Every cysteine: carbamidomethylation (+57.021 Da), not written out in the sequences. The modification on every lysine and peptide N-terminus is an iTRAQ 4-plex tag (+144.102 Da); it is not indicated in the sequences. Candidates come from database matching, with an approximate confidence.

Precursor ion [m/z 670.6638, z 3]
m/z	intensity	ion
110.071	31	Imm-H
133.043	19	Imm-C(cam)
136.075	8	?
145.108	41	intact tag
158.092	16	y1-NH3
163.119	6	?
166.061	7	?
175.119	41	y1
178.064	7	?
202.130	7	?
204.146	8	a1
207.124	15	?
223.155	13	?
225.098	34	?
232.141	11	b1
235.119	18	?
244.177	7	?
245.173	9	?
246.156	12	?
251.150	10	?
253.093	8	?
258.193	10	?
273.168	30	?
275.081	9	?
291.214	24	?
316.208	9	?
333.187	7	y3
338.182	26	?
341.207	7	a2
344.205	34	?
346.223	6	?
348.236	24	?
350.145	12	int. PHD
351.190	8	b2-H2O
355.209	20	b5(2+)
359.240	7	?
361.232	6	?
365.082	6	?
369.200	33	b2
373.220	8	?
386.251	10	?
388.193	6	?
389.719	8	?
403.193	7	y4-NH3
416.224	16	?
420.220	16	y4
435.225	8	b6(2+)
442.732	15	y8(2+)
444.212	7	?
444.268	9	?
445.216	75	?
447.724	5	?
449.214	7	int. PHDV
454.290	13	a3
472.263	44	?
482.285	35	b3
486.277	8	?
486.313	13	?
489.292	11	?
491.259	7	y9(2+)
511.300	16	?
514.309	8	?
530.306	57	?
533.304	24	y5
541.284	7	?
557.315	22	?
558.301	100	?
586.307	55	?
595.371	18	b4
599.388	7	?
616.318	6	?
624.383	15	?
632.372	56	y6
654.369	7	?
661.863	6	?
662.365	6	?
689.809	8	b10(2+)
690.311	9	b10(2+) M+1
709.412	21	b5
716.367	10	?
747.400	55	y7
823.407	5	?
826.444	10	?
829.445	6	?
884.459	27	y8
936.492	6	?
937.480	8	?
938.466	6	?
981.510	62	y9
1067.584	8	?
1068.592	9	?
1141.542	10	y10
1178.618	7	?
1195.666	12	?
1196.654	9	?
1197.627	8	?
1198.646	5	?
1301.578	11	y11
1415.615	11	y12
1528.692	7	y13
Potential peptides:
  SHLLNCCPHDVLSGTR - 99%
Modified residues: only the fixed ones | Elemental formula: C80[13C]3H136N27[15N]O26S2 | Monoisotopic mass: 2008.9693 Da | Matched intensity: 41% | Cleavages seen: 14 of 15 | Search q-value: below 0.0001 | Protein match: Putative RNA-binding protein Luc7-like 2 (Luc7l2, Q7TNC4) | Residues whose order the peaks leave open: G14-T15

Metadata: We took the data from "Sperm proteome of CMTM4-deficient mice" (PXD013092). Material from Mus musculus was analysed. Cleavage enzyme: trypsin. Data acquired on Q Exactive.